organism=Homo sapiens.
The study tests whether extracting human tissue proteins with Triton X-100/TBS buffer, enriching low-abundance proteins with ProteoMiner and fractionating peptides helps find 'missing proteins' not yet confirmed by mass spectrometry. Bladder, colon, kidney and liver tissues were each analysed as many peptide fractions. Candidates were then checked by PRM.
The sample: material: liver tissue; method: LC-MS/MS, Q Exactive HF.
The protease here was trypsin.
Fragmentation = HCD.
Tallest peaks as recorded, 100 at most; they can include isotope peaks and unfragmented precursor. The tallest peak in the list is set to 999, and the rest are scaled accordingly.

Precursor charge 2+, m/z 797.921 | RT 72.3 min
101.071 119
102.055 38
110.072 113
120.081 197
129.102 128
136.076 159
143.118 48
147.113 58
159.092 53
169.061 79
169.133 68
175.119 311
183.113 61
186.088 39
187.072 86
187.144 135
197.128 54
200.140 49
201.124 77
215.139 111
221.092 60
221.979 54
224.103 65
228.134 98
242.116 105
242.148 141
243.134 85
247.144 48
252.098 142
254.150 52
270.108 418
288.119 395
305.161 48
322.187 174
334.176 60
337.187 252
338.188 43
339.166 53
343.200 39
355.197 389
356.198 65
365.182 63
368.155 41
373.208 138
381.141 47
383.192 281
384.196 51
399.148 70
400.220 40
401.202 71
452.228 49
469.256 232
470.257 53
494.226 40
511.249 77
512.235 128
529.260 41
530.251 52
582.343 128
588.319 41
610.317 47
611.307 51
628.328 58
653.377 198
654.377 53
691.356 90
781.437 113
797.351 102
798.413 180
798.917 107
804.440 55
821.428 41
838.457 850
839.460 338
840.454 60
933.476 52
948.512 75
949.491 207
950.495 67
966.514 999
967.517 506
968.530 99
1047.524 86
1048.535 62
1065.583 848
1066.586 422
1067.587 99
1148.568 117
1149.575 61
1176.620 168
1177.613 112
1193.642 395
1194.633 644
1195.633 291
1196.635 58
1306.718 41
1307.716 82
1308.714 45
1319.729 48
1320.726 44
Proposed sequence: EGTIQVQGQALFFR via the M+1 peak [very likely]
Modifications: none
Intensity explained: 66%
Species: Homo sapiens
Observed mass: 1593.827 Da (M+1 peak)
Order not fixed by the main ion series: E1-G2
What each peak is: y8 at 966.51, y7 at 838.46, y9 at 1065.58, y8 isotope at 967.52, y9 isotope at 1066.59, b3-H2O at 270.11, b3 at 288.12, y10 at 1193.64, y7 isotope at 839.46, y1 at 175.12, b4-H2O at 383.19, y3 at 469.26, y8-NH3 at 949.49, y5 at 653.38, Imm-F at 120.08, y2 at 322.19, y10-NH3 at 1176.62, internal IQ at 242.15, a4 at 373.21, internal TI-CO at 187.14, y4 at 582.34, b5-NH3 at 512.24, Imm-Q at 101.07, y6 at 781.44, internal TI at 215.14, y9 2nd isotope at 1067.59, internal QV at 228.13, b2 at 187.07, y11 isotope at 1307.72, b2-H2O at 169.06, b5-H2O at 511.25, b4 at 401.20, y8-NH3 isotope at 950.50, b6 at 628.33, internal TI-H2O at 197.13, y3 isotope at 470.26, y5 isotope at 654.38, b6-NH3 at 611.31, b4-H2O isotope at 384.20, y3-NH3 at 452.23, internal QV-CO at 200.14, y2-NH3 at 305.16, b6-H2O at 610.32, y11 2nd isotope at 1308.71, y7-NH3 at 821.43, b5 at 529.26, y11 at 1306.72, internal GTIQ at 400.22, internal QG at 186.09, internal TIQ at 343.20, a1 at 102.06